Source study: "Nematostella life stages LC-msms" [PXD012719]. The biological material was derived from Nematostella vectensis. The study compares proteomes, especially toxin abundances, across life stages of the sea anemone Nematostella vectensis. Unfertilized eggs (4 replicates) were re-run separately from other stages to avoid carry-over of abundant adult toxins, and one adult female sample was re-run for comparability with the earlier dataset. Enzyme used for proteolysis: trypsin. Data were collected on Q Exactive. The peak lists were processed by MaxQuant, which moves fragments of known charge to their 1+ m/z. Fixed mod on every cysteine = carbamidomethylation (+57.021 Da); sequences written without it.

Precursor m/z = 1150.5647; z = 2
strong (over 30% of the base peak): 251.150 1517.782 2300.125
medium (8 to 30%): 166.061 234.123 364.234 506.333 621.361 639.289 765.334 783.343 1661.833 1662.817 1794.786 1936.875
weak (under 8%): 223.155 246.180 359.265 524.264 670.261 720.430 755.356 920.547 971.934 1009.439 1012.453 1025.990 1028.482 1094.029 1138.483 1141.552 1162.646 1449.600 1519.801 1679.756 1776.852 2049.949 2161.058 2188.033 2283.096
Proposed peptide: IHICDGSPEENQSLVDFLVK - very high, 99%
Chemical formula: C100H158N26O34S
Calculated monoisotopic mass: 2299.1154 Da
Mass error: -0.3 ppm
Protein match: phosphoenolpyruvate carboxykinase (GTP) (NEMVEDRAFT_v1g103590, A7S418)
Species: Nematostella vectensis
Measured neutral mass: 2299.115 Da
Assignments: 223.155 -> a2+, 246.180 -> y2+, 251.150 -> b2+, 359.265 -> y3+, 364.234 -> b3+, 506.333 -> y4+, 524.264 -> b4+, 621.361 -> y5+, 639.289 -> b5+, 720.430 -> y6+, 765.334 -> b7-H2O+, 783.343 -> b7+, 920.547 -> y8+, 1009.439 -> b9+, 1094.029 -> y19++, 1138.483 -> b10+, 1141.552 -> precursor-H2O++, 1162.646 -> y10+, 1449.600 -> b13-H2O+, 1517.782 -> y13+, 1661.833 -> y15+, 1679.756 -> b15+, 1776.852 -> y16+, 1794.786 -> b16+, 1936.875 -> y17+, 2300.125 -> precursor+